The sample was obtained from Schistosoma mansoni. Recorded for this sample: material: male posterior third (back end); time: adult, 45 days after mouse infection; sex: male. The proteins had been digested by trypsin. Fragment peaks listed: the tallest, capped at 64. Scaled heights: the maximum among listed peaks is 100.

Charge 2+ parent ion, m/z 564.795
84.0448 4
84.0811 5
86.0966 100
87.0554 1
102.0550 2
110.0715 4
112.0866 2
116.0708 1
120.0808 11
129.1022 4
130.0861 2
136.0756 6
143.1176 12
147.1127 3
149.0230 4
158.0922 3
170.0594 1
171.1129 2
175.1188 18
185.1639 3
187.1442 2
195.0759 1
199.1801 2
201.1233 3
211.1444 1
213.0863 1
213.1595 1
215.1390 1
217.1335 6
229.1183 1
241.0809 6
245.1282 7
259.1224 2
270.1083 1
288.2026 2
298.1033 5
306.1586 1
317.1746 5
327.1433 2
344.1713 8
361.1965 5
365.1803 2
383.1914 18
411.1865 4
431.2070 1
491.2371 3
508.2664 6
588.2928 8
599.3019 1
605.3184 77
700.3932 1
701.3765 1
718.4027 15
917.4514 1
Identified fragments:
| m/z | ion |
|---|---|
| 175.1188 | y1 +R |
| 361.1965 | y2 +W |
| 508.2664 | y3 +F |
| 605.3184 | y4 +P |
| 718.4027 | y5 +L |
| 241.0809 | b2 +[Gln->pyro-Glu]-QE |
| 298.1033 | b3 +G |
| 411.1865 | b4 +L |
| 158.0922 | y1-NH3 |
| 344.1713 | y2-NH3 |
| 491.2371 | y3-NH3 |
| 588.2928 | y4-NH3 |
| 701.3765 | y5-NH3 |
| 84.0448 | a1 |
| 213.0863 | a2 |
| 270.1083 | a3 |
| 383.1914 | a4 |
| 143.1176 | int. GL-CO |
| 171.1129 | int. GL |
| 211.1444 | int. LP |
| 217.1335 | int. PF-CO |
| 245.1282 | int. PF |
| 431.2070 | int. PFW |
| 86.0966 | imm. L/I |
| 102.0550 | imm. E |
| 112.0866 | imm. R-NH3 |
| 120.0808 | imm. F |
Proposed sequence: [Gln->pyro-Glu]-QEGLLPFWR, 50%; alternatively [Gln->pyro-Glu]-QEGILPFWR, 50%
Mass alone cannot separate the I and L versions.
Precursor neutral mass: 1127.575 Da